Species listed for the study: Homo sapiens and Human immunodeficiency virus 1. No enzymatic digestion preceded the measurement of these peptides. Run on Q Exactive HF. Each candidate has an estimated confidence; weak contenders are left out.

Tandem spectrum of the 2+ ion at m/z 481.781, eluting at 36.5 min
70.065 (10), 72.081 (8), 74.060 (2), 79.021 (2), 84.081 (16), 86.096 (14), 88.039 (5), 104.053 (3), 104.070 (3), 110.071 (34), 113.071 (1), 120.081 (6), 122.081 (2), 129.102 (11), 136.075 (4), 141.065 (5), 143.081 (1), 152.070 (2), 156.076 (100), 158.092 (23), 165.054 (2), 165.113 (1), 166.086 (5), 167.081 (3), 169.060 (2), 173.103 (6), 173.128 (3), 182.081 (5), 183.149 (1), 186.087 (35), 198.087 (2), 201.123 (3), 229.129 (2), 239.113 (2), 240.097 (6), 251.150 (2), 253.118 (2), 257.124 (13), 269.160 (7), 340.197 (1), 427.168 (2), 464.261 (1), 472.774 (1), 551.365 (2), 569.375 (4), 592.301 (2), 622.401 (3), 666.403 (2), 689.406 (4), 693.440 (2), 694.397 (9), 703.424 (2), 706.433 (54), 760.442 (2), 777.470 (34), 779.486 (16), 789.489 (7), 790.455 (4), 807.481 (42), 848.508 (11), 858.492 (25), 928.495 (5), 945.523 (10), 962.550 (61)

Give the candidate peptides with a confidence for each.
NAAPRIALH
Certainty: 0.99

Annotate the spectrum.
70.065 -> P immonium | 86.096 -> L/I immonium | 110.071 -> H immonium | 143.081 -> internal AA | 156.076 -> y1 | 158.092 -> a2 | 169.060 -> b2-NH3 | 186.087 -> b2 | 229.129 -> a3 | 239.113 -> b3-H2O | 240.097 -> b3-NH3 | 251.150 -> y2-H2O | 257.124 -> b3 | 269.160 -> y2 | 340.197 -> y3 | 472.774 -> prec-H2O²⁺ | 551.365 -> internal PRIAL | 666.403 -> a7 | 689.406 -> y6-NH3 | 694.397 -> b7 | 706.433 -> y6 | 760.442 -> y7-NH3 | 777.470 -> y7 | 779.486 -> a8 | 790.455 -> b8-NH3 | 807.481 -> b8 | 848.508 -> y8 | 962.550 -> prec